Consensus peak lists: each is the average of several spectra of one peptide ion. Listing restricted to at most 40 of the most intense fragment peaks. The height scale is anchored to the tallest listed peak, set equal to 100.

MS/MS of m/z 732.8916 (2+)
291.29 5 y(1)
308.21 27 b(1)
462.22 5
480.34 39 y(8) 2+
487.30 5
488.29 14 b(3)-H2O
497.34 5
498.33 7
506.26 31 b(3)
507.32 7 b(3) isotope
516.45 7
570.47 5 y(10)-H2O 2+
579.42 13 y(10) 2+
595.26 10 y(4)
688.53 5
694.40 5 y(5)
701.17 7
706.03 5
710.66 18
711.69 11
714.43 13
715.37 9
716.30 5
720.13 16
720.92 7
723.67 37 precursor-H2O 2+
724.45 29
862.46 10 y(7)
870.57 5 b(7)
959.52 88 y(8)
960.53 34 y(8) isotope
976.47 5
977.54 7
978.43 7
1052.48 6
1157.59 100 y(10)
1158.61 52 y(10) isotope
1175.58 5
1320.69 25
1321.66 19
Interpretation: (+144.10)-YPTPPAVC(+57.02)SGK(+144.10)
Confidence in the match: secure, 99%
Close rivals: none close
Theoretical neutral mass: 1463.7686 Da
Matched intensity: 68%
Organism: Arabidopsis thaliana
Residues whose order the peaks leave open: P2-T3, P5-A6, C8-G10

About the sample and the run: Sampled organism(s): Arabidopsis thaliana. Fragmented by CID. Fragment masses are of low resolution, good to about 0.5 m/z.